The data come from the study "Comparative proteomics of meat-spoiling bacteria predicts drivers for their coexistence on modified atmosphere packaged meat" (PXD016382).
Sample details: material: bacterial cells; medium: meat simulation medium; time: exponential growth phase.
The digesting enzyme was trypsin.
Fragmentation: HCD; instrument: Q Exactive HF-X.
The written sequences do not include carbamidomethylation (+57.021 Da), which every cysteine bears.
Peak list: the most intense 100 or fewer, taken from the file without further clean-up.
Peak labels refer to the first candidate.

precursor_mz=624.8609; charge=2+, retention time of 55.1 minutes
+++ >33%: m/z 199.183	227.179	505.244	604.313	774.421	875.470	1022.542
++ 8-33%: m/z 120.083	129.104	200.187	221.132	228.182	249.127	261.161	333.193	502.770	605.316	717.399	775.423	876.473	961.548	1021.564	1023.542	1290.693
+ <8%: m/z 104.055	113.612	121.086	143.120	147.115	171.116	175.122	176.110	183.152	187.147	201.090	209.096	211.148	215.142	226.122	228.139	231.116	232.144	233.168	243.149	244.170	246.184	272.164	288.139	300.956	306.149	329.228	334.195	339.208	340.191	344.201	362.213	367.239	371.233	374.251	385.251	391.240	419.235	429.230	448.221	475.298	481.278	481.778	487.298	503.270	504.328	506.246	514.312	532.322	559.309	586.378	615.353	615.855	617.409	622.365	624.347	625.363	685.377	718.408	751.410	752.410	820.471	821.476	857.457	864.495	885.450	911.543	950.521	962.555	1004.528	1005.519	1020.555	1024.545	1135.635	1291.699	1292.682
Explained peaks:
120.083,F immonium
121.086,F immonium isotope
143.120,int. GI-CO
171.116,int. GI
175.122,y(1)
199.183,a(2)
200.187,a(2) isotope
221.132,int. FT-CO
227.179,b(2)
228.182,b(2) isotope
231.116,int. FT-H2O
232.144,y(2)
233.168,int. LF-CO
249.127,int. FT
261.161,int. LF
272.164,int. TGI
288.139,int. FTG-H2O
306.149,int. FTG
333.193,y(3)
334.195,y(3) isotope
344.201,int. LFT-H2O
362.213,int. LFT
371.233,int. TGIV
374.251,b(3)
419.235,int. LFTG
429.230,y(9)-H2O^2+
448.221,y(4)
475.298,b(4)
502.770,y(10)-H2O^2+
503.270,y(10)-H2O^2+ isotope
504.328,a(5)
505.244,y(5)
506.246,y(5) isotope
514.312,b(5)-H2O
532.322,b(5)
559.309,y(11)-H2O^2+
604.313,y(6)
605.316,y(6) isotope
615.855,prec-H2O^2+
717.399,y(7)
718.408,y(7) isotope
774.421,y(8)
775.423,y(8) isotope
857.457,y(9)-H2O
875.470,y(9)
876.473,y(9) isotope
1004.528,y(10)-H2O
1022.542,y(10)
1023.542,y(10) isotope
1024.545,y(10) 2nd isotope
1135.635,y(11)
Match: LLFTGIVGDTGR, 99%
Mods: none
Mass error: +15.9 ppm
Share of listed intensity explained: 79%
Backbone bonds with an ion: 11 of 11
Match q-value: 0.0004
Measured neutral mass: 1247.707 Da
Order taken from the database: none